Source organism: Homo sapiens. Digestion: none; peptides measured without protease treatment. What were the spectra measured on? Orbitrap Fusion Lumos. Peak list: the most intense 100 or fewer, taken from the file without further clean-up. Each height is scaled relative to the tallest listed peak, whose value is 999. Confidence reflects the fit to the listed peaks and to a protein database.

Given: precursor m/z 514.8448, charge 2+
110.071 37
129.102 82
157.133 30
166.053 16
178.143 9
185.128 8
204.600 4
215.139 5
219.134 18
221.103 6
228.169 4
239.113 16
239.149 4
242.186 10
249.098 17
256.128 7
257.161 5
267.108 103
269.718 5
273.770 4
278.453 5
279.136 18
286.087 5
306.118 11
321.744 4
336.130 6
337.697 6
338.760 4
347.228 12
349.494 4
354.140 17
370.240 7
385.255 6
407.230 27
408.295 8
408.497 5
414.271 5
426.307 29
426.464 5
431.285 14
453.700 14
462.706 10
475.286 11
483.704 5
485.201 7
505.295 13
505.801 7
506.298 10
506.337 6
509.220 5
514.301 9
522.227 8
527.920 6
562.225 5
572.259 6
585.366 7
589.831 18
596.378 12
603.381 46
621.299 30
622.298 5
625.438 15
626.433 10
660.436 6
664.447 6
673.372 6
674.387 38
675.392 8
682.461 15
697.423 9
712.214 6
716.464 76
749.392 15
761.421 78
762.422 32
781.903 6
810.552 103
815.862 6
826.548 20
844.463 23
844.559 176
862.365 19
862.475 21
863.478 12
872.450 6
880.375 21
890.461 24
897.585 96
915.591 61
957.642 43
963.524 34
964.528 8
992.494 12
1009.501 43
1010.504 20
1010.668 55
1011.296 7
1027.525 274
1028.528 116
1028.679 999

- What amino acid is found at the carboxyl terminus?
  K = lysine.

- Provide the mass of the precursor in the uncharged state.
  1027.675 Da. Working: subtract the proton mass 1.00728 from the m/z, then multiply by 2.

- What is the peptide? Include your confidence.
  - ALKLKQSLK 98%

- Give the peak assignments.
  347.228: y3, 475.286: y4, 603.381: y5, 716.464: y6, 844.559: y7, 957.642: y8, 185.128: b2, 426.307: b4, 682.461: b6, 129.102: y1-H2O, 242.186: y2-H2O, 585.366: y5-H2O, 826.548: y7-H2O, 414.271: y7-NH3^2, 408.295: b4-H2O, 664.447: b6-H2O, 157.133: a2, 1028.679: precursor
Probable second peptide in the scan: HESPAVKLM[Oxidation] (2+), giving 166.053: y1, 267.108: b2, 279.136: y2, 354.140: b3, 407.230: y3, 506.298: y4, 522.227: b5, 621.299: b6, 674.387: y6, 749.392: b7, 761.421: y7, 862.475: b8, 890.461: y8